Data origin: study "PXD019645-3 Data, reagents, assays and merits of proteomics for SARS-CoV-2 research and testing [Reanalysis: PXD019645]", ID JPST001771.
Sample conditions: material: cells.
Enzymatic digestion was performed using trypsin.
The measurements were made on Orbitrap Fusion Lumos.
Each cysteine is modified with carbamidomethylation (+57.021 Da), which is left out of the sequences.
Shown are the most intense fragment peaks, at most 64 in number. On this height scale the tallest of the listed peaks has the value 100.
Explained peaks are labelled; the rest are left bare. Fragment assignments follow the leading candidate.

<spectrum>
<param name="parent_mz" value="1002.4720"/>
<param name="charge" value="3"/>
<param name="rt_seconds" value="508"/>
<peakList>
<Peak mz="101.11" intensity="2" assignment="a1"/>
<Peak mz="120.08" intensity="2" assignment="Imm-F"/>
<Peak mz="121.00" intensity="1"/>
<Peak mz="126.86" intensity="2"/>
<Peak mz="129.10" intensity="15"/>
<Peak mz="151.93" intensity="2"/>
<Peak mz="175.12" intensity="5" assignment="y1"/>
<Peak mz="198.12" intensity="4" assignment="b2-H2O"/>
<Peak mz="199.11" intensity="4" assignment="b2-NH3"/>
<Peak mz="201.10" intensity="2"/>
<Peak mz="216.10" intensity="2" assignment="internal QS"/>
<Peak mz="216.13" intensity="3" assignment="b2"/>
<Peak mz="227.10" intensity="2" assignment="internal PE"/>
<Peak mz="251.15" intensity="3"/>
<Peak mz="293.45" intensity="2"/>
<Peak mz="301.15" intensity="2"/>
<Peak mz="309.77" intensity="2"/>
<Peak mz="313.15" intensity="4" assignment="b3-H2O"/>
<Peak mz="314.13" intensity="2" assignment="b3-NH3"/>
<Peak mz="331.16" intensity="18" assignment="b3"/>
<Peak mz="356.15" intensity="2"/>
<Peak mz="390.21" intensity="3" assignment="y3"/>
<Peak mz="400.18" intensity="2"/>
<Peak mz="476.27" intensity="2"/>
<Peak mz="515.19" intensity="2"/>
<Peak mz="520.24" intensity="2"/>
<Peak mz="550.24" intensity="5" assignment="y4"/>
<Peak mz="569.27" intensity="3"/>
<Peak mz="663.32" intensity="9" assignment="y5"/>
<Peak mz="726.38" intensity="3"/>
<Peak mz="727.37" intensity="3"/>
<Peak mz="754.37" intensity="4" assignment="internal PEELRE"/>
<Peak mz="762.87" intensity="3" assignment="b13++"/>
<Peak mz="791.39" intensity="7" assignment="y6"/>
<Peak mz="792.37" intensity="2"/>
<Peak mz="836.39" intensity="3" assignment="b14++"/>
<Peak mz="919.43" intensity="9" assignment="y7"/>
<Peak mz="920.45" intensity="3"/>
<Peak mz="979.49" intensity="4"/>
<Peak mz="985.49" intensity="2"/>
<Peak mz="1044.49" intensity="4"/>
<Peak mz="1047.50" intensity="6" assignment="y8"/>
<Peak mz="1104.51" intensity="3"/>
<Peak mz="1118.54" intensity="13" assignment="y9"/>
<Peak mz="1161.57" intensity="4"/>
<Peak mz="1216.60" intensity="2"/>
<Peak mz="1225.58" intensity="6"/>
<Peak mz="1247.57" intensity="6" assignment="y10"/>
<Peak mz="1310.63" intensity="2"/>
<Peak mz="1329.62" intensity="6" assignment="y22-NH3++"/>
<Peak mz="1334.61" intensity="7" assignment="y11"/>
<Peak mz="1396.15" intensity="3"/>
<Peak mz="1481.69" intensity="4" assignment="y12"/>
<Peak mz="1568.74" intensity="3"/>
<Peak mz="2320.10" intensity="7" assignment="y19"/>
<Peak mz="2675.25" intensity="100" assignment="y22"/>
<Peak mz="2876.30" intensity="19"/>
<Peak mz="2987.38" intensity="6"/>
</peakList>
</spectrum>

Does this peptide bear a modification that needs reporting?
Nope.

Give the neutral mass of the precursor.
3004.394 Da, from (m/z − 1.00728) × 3.

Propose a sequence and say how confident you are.
KSDPEELREPQQSFSEAQQQLCNTR [0.99]